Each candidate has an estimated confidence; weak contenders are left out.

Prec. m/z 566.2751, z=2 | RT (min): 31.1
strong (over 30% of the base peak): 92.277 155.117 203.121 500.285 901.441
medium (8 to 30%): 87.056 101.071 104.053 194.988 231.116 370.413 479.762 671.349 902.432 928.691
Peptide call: VMANTDPNAAK (toss-up)
Matched peaks:
- Imm-N, 87.06
- Imm-M, 104.05
- a2+, 203.12
- b2+, 231.12
- y5+, 500.29
- y9+, 901.44

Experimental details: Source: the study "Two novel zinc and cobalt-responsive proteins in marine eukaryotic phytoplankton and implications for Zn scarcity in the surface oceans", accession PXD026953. Conditions of this sample: organism: Thalassiosira pseudonana; strain: CCMP1335; material: whole cells; treatment: zinc added (no cobalt); time: log phase; medium: EDTA-buffered trace metal seawater medium. Proteins were digested with trypsin. MS instrument: Q Exactive.